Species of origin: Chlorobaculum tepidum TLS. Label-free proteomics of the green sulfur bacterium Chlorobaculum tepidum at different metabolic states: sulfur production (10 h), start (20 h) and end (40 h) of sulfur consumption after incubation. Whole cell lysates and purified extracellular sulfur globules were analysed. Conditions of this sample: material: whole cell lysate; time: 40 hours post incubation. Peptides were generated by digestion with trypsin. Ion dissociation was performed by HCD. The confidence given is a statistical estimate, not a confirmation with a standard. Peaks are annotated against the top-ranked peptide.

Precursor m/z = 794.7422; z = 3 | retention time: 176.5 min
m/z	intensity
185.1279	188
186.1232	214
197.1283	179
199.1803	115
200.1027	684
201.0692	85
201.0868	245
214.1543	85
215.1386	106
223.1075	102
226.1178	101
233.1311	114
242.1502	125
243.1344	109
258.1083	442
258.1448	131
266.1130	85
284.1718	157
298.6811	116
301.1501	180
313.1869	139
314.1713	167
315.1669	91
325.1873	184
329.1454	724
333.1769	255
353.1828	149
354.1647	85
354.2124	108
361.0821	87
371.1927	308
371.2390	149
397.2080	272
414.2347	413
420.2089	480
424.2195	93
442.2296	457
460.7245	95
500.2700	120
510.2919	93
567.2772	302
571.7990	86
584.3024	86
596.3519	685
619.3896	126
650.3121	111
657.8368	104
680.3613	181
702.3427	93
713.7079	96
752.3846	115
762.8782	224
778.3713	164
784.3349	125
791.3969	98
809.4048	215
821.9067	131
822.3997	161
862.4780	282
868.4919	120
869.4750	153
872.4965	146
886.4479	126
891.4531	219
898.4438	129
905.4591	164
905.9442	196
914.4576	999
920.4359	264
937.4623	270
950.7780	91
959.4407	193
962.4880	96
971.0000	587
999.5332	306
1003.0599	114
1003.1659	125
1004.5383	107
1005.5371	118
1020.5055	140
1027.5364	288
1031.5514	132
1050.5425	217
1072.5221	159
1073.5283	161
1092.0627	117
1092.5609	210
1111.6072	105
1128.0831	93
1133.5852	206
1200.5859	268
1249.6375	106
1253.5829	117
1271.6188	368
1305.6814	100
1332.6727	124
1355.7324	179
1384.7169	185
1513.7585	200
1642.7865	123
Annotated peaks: 333.18 (y(3)+); 420.21 (y(4)+); 567.28 (y(5)+); 680.36 (y(6)+); 809.40 (y(7)+); 937.46 (y(8)+); 1050.54 (y(9)+); 1249.64 (y(11)+); 1513.76 (y(13)+); 1642.79 (y(14)+); 821.91 (y(14)++); 914.46 (y(16)++); 971.00 (y(17)++); 1027.54 (y(18)++); 1092.06 (y(19)++); 200.10 (b(3)+); 329.15 (b(4)+); 442.23 (b(5)+); 869.48 (b(9)+); 1020.51 (b(10)+); 1133.59 (b(11)+); 1332.67 (b(13)+); 258.14 (y(2)-H2O+); 315.17 (y(3)-H2O+); 791.40 (y(7)-H2O+); 920.44 (y(8)-NH3+); 460.72 (y(8)-NH3++); 905.46 (y(16)-H2O++); 905.94 (y(16)-NH3++); 962.49 (y(17)-NH3++); 424.22 (b(5)-H2O+); 657.84 (b(13)-H2O++); 301.15 (a(4)+); 414.23 (a(5)+); 185.13 (internal LA); 186.12 (internal GK); 201.09 (internal AE); 214.15 (internal QI-CO); 215.14 (internal EL-CO); 242.15 (internal QI); 243.13 (internal EL); 258.11 (internal QE); 313.19 (internal LAQ); 314.17 (internal AEL); 353.18 (internal IQE-H2O); 371.19 (internal IQE); 1092.56 (y(19)++ M+1)
Proposed peptide: AGAELIGKEELAQIQELFSGEK and a sodium ion in place of a proton (+21.982 Da), position not fixed by the fragments
Assignment confidence: 90%
Species: Chlorobaculum tepidum